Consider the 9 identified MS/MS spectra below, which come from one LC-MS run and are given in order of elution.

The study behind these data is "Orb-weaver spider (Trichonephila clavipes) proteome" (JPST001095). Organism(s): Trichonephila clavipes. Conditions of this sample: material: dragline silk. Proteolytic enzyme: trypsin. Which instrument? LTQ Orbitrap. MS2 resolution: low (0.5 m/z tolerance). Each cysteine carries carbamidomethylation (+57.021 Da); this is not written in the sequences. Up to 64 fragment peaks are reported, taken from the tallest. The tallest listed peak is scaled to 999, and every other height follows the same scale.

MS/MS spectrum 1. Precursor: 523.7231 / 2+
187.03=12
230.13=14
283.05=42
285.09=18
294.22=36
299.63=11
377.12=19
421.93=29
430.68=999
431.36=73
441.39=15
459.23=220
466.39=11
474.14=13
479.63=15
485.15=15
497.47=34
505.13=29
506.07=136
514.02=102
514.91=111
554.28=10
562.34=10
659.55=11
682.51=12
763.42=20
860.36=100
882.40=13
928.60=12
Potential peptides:
#1 DAPSNDDANK (confidence 90%)
Error: +0.4 ppm | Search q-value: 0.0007 | Protein: Uncharacterized protein (TNCV_844411, A0A8X7BLG6) | Organism: Trichonephila clavipes | Precursor neutral mass: 1045.432 Da
Peak annotations: y8-H2O^2 = 421.93, y8^2 = 430.68, prec-H2O^2 = 514.91, y7 = 763.42, y8 = 860.36

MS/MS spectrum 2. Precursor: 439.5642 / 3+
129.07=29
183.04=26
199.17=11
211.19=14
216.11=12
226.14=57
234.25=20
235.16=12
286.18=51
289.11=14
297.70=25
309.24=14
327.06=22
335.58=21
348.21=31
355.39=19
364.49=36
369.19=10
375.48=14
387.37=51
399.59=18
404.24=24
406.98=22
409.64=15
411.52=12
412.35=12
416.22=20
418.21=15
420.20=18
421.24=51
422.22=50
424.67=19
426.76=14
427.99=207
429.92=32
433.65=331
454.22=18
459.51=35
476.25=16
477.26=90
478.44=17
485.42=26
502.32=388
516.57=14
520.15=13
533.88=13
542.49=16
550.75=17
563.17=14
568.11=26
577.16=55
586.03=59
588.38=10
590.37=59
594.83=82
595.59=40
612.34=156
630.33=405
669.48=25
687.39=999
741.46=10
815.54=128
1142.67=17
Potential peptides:
#1 RETDKPIENSK (confidence 99%)
Error: -1.8 ppm | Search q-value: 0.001 | Protein: Uncharacterized protein (TNCV_844411, A0A8X7BLG6) | Organism: Trichonephila clavipes | Precursor neutral mass: 1315.671 Da
Peak annotations: b2 = 286.18, y3 = 348.21, b6^2 = 364.49, b3 = 387.37, prec-H2O^3 = 433.65, y4 = 477.26, y4 M+1 = 478.44, b8^2 = 485.42, b4 = 502.32, b10^2 = 586.03, y5 = 590.37, b5-H2O = 612.34, b5 = 630.33, y6-H2O = 669.48, y6 = 687.39, y7 = 815.54

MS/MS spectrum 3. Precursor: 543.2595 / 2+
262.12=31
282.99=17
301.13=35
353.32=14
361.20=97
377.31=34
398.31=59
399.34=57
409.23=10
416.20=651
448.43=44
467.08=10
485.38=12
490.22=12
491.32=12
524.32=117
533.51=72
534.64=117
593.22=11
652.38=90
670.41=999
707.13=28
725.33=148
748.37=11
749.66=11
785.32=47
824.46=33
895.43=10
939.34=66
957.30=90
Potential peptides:
#1 KGDDPPDVDK (confidence 99%)
Error: +0.7 ppm | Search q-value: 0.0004 | Protein: Uncharacterized protein (TNCV_844411, A0A8X7BLG6) | Organism: Trichonephila clavipes | Precursor neutral mass: 1084.504 Da
Peak annotations: y2 = 262.12, b3 = 301.13, y3 = 361.20, b4-H2O = 398.31, b4 = 416.20, b6-NH3 = 593.22, y6-H2O = 652.38, y6 = 670.41, b7 = 725.33, y7 = 785.32, b8 = 824.46, y9 = 957.30

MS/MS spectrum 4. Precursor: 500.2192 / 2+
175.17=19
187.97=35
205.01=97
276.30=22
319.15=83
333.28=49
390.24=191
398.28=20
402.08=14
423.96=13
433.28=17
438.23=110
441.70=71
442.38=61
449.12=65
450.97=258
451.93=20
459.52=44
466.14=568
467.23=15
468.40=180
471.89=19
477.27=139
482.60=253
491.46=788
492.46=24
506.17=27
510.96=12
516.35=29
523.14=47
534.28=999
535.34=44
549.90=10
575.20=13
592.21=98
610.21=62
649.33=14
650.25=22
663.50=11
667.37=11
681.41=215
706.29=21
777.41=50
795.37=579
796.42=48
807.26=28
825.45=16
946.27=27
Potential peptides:
#1 GM[Oxidation]NFGSGGTR (confidence 99%)
Error: -0.1 ppm | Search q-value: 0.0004 | Protein: Uncharacterized protein (TNCV_844401, A0A8X7BKM8) | Organism: Trichonephila clavipes | Precursor neutral mass: 998.424 Da
Peak annotations: y1 = 175.17, b2 = 205.01, y2 = 276.30, b3 = 319.15, y3 = 333.28, y4 = 390.24, a4 = 438.23, b4-NH3 = 449.12, b4 = 466.14, b4 M+1 = 467.23, y5 = 477.27, prec-H2O^2 = 491.46, b5-NH3 = 506.17, y6-H2O = 516.35, b5 = 523.14, y6 = 534.28, y6 M+1 = 535.34, b6-H2O = 592.21, b6 = 610.21, b7-NH3 = 650.25, y7 = 681.41, b8-H2O = 706.29, y8-H2O = 777.41, y8 = 795.37, y8 M+1 = 796.42, b9-H2O = 807.26

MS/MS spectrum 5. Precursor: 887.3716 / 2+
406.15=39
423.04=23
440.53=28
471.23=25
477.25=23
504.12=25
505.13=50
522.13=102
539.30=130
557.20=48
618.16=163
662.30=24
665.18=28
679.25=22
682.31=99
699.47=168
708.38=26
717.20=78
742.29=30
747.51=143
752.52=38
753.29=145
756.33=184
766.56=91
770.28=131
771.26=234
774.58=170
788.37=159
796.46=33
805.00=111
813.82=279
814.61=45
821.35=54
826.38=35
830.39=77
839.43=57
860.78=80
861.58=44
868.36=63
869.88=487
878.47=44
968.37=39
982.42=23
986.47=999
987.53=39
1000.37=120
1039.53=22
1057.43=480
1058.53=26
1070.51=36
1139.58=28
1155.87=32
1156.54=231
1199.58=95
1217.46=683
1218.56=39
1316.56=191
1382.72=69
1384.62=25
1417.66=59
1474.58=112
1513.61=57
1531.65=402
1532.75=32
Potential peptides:
#1 NQGGTVCAPDRPEEDE (confidence 99%)
Error: +0.8 ppm | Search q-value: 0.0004 | Protein: Uncharacterized protein (NCL1_62680, A0A8X6SRR1) | Organism: Trichonephila clavipes | Precursor neutral mass: 1772.729 Da
Peak annotations: y4-NH3 = 504.12, b6-H2O = 539.30, b6 = 557.20, y5 = 618.16, b7 = 717.20, b14-H2O^2 = 747.51, y6-H2O or b14^2 = 756.33, y14^2 = 766.56, b8-H2O = 770.28, b8-NH3 = 771.26, b8 = 788.37, b15-H2O^2 = 805.00, b15^2 = 813.82, y15^2 = 830.39, b9-NH3 = 868.36, prec-H2O^2 = 878.47, y8-H2O = 968.37, b10-H2O = 982.42, y8 = 986.47, y8 M+1 = 987.53, b10 = 1000.37, y9-H2O = 1039.53, y9 = 1057.43, y9 M+1 = 1058.53, b11-NH3 = 1139.58, b11 = 1156.54, y10 = 1217.46, y10 M+1 = 1218.56, y11 = 1316.56, b13 = 1382.72, y12 = 1417.66, y13 = 1474.58, y14-H2O = 1513.61, y14 = 1531.65, y14 M+1 = 1532.75

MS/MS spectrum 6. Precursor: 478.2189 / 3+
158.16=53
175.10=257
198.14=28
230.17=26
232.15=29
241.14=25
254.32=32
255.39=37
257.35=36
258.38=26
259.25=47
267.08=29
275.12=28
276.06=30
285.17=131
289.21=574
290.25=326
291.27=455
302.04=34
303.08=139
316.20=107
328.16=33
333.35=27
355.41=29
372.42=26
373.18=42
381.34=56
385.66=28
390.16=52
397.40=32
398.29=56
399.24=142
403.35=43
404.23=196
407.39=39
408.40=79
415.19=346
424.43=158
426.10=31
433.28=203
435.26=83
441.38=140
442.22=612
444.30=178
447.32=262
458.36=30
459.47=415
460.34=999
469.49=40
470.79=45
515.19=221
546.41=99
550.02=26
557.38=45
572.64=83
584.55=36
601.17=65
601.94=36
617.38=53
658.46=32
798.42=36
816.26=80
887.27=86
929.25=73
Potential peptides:
#1 GGDSGASAAAAAAADGGR (confidence 90%)
Error: +0.7 ppm | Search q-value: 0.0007 | Protein: Major ampullate spidroin 3B variant 3 (MaSp3B3, A0A8X6WIM3) | Organism: Trichonephila clavipes | Precursor neutral mass: 1431.635 Da
Peak annotations: y1 = 175.10, b3 = 230.17, y2 = 232.15, y3 = 289.21, b10^2 = 373.18, y4 = 404.23, b12-H2O^2 = 435.26, y11-H2O^2 = 442.22, b12^2 = 444.30, b14^2 = 515.19, y6 = 546.41, b15^2 = 572.64, y7 = 617.38, b11 = 816.26, b12 = 887.27

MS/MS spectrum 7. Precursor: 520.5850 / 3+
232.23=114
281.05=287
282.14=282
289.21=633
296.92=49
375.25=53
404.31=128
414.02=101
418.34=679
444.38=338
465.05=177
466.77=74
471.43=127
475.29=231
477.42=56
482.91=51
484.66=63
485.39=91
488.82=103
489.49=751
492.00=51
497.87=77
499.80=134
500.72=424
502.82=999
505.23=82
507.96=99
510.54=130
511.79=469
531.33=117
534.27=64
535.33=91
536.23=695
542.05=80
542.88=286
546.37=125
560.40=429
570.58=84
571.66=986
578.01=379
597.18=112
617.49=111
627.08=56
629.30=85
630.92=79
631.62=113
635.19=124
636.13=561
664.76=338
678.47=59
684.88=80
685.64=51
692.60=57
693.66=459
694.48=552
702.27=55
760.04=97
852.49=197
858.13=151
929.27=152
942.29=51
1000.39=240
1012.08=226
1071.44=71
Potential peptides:
#1 GLGGESGASAAAAAAEGGR (confidence 90%)
#2 GLGGDSSAAAAAAAAEGGR (confidence 10%)
More than one sequence is compatible with the scan.
Error: -0.3 ppm | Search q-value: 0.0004 | Protein: Major ampullate spidroin 3B variant 1 (MaSp3B1, A0A8X6WL15) | Organism: Trichonephila clavipes | Precursor neutral mass: 1558.733 Da
Peak annotations (best match): y2 = 232.23, y3 = 289.21, y4 = 418.34, y5 = 489.49, b13-H2O^2 = 492.00, b13^2 = 500.72, b14^2 = 536.23, y6 = 560.40, b15^2 = 571.66, b8 = 629.30, b16^2 = 636.13, b17^2 = 664.76, b18^2 = 693.66, y8 = 702.27, b13 = 1000.39, b14 = 1071.44

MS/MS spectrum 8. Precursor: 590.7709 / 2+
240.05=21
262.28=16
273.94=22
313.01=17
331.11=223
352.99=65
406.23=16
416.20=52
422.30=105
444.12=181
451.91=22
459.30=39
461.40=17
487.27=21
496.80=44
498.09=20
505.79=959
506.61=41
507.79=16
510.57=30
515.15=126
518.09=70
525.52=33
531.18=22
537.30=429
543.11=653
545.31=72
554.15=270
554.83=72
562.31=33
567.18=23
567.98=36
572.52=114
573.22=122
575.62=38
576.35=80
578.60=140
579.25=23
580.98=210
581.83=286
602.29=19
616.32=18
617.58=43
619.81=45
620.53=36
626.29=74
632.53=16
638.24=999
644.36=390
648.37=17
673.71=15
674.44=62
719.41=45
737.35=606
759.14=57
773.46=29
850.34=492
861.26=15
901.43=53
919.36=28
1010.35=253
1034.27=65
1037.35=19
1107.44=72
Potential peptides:
#1 GICLVTDCDK (confidence 99%)
Error: +0.7 ppm | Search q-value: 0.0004 | Protein: TIL domain-containing protein (TNCV_4989841, A0A8X7BHG1) | Organism: Trichonephila clavipes | Precursor neutral mass: 1179.527 Da
Peak annotations: b3 = 331.11, a4 = 416.20, y3 = 422.30, b4 = 444.12, y8^2 = 505.79, y4 = 537.30, b5 = 543.11, y9^2 = 562.31, prec-H2O^2 = 581.83, b6-H2O = 626.29, y5 = 638.24, b6 = 644.36, y6-H2O = 719.41, y6 = 737.35, y7 = 850.34, b8-H2O = 901.43, b8 = 919.36, y8 = 1010.35, b9 = 1034.27

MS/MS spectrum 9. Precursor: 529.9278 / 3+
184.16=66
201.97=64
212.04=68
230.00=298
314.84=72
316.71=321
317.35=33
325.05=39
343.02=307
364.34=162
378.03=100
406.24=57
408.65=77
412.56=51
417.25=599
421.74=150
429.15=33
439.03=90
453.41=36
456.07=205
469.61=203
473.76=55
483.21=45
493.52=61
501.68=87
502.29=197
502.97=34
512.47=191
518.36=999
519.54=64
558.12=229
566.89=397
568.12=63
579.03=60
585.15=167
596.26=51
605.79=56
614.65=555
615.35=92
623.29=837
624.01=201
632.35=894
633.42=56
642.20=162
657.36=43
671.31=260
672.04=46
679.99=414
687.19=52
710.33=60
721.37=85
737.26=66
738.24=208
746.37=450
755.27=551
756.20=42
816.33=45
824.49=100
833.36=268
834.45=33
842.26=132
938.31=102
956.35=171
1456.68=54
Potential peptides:
#1 DNIIEGISNPEMQK (confidence 99%)
Error: +0.3 ppm | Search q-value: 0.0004 | Protein: Spider silk-constituting element SpiCE-NMa1 (SpiCE-NMa1, A0A8X6WFD3) | Organism: Trichonephila clavipes | Precursor neutral mass: 1586.762 Da
Peak annotations: a2 = 201.97, b2-H2O = 212.04, b2 = 230.00, y5^2 = 316.71, b3-H2O = 325.05, b3 = 343.02, b7^2 = 378.03, y3 = 406.24, b8-H2O^2 = 412.56, y7^2 = 417.25, b8^2 = 421.74, b4-NH3 = 439.03, b4 = 456.07, b9-H2O^2 = 469.61, y8^2 = 473.76, y9^2 = 502.29, b10-H2O^2 = 518.36, y10-NH3^2 or y10-H2O^2 = 558.12, y10^2 = 566.89, b5 = 585.15, y11^2 = 623.29, y5 = 632.35, y5 M+1 = 633.42, b6 = 642.20, b12^2 = 657.36, y12-NH3^2 or y12-H2O^2 = 671.31, y12^2 = 679.99, b13^2 = 721.37, b7-NH3 = 738.24, y6 = 746.37, b7 = 755.27, b7 M+1 = 756.20, y7-NH3 = 816.33, y7 = 833.36, y7 M+1 = 834.45, b8 = 842.26, b9-H2O = 938.31, b9 = 956.35